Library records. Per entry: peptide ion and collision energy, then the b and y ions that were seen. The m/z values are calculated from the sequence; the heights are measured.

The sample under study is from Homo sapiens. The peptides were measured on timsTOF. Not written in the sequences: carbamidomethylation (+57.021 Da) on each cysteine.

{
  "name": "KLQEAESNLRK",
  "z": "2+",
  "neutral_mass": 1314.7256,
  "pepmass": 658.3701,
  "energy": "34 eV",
  "peaks": [[370.245, 999, "b3"], [499.287, 766, "b4"], [570.325, 710, "b5"], [617.373, 821, "y5"], [699.367, 733, "b6"], [746.416, 788, "y6"], [786.399, 699, "b7"], [817.453, 843, "y7"], [900.442, 599, "b8"], [946.495, 988, "y8"], [1013.526, 411, "b9"], [1074.554, 788, "y9"], [1169.627, 955, "b10"], [1187.638, 655, "y10"]]
}

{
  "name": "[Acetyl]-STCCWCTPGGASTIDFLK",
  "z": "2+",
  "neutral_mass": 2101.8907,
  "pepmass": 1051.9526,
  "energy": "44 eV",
  "peaks": [[260.197, 782, "y2"], [522.292, 575, "y4"], [551.159, 466, "b4"], [736.424, 575, "y6"], [737.238, 999, "b5"], [823.456, 766, "y7"], [894.493, 624, "y8"], [897.269, 575, "b6"], [1008.536, 541, "y10"], [1105.589, 475, "y11"], [1206.636, 275, "y12"], [1366.667, 291, "y13"], [1552.746, 208, "y14"]]
}

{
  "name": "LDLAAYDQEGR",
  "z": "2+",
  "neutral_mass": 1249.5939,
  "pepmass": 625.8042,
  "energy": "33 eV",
  "peaks": [[342.202, 673, "b3"], [361.183, 277, "y3"], [413.239, 711, "b4"], [484.277, 293, "b5"], [489.242, 624, "y4"], [604.269, 635, "y5"], [647.340, 451, "b6"], [762.367, 250, "b7"], [767.332, 999, "y6"], [838.369, 521, "y7"], [909.406, 652, "y8"], [1022.490, 510, "y9"], [1137.517, 239, "y10"]]
}

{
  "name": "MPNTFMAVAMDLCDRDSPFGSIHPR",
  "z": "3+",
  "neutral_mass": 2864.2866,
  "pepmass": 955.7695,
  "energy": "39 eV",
  "peaks": [[444.191, 673, "b4"], [591.260, 421, "b5"], [722.300, 367, "b6"], [793.337, 190, "b7"], [987.451, 598, "y17²⁺"], [997.521, 353, "y9"], [1036.986, 999, "y18²⁺"], [1072.504, 544, "y19²⁺"], [1138.024, 754, "y20²⁺"], [1211.559, 679, "y21²⁺"]]
}

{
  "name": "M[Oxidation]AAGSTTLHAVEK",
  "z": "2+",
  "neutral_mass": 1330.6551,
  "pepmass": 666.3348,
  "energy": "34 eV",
  "peaks": [[434.170, 256, "b5"], [535.218, 495, "b6"], [583.320, 685, "y5"], [636.266, 933, "b7"], [696.404, 363, "y6"], [886.409, 421, "b9"], [957.446, 999, "b10"], [985.531, 347, "y9"]]
}

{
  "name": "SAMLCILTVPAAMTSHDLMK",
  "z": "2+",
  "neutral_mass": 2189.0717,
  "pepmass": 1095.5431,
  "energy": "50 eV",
  "peaks": [[290.117, 696, "b3"], [391.237, 330, "y3"], [403.201, 820, "b4"], [563.232, 874, "b5"], [676.316, 660, "b6"], [789.400, 428, "b7"], [831.403, 277, "y7"], [890.447, 259, "b8"], [962.443, 348, "y8"], [989.516, 285, "b9"], [1033.480, 553, "y9"], [1104.518, 633, "y10"], [1201.570, 999, "y11"], [1300.639, 401, "y12"], [1401.687, 392, "y13"], [1514.771, 803, "y14"]]
}

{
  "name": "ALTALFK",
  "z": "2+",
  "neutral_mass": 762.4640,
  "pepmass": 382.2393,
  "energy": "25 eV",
  "peaks": [[286.176, 618, "b3"], [294.181, 999, "y2"], [407.265, 656, "y3"], [478.302, 618, "y4"], [579.350, 907, "y5"], [692.434, 328, "y6"]]
}

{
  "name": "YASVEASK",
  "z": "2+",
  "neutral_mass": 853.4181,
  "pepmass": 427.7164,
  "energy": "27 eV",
  "peaks": [[305.182, 571, "y3"], [421.208, 257, "b4"], [434.225, 221, "y4"], [550.251, 778, "b5"], [620.325, 999, "y6"], [621.288, 478, "b6"], [691.362, 999, "y7"], [708.320, 757, "b7"]]
}

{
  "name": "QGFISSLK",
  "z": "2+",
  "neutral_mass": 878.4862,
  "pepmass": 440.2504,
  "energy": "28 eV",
  "peaks": [[260.197, 310, "y2"], [333.156, 239, "b3"], [347.229, 427, "y3"], [434.261, 999, "y4"], [446.240, 372, "b4"], [547.345, 584, "y5"], [694.413, 384, "y6"], [733.388, 125, "b7"], [751.435, 713, "y7"]]
}